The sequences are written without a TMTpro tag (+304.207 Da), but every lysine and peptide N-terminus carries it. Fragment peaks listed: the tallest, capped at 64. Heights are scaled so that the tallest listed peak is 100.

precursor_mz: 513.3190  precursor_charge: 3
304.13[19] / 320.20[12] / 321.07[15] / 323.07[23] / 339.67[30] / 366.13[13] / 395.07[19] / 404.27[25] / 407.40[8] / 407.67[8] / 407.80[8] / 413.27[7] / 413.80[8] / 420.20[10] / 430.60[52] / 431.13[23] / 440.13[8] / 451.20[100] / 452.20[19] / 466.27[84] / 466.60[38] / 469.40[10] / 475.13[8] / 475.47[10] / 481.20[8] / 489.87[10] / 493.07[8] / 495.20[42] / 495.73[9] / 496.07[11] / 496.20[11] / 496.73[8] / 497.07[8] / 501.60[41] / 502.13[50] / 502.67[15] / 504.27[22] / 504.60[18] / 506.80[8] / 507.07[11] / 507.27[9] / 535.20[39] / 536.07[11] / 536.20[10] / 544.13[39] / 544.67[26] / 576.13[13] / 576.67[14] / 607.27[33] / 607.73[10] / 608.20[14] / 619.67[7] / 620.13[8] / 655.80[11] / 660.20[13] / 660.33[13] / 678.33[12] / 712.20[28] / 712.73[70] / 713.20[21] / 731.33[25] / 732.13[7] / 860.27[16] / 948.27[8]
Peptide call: STNPRARK - 90%
Formula: C53[13C]14H118N18[15N]4O18 | Mass error: +0.4 ppm | Share of listed intensity explained: 35% | Bond coverage: 3 of 7 | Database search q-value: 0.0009 | Order not fixed by the main ion series: S1-T2, N3-R5, A6-R7
Assigned peaks:
451.20 → y1 +K
678.33 → y3 +AR
339.67 → y3 2+
493.07 → b2 +ST
860.27 → b5 +NPR
430.60 → b5 2+
544.13 → b7 2+ +AR
660.33 → y3-H2O
475.13 → b2-H2O
535.20 → b7-H2O 2+
466.27 → y5 2+ or b6 2+
607.27 → y2 or b3
452.20 → y1 iso1

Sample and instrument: The specimen is from Homo sapiens. Conditions of this sample: material: pluripotent stem cell chromatin; extract: anti-PCGF3+5 chromatin immunoprecipitation (RIME). Enzyme used for proteolysis: trypsin. Mass spectrometer: Orbitrap Fusion Lumos. Fragmentation method: CID. The fragment scans are low resolution (about ±0.5 m/z).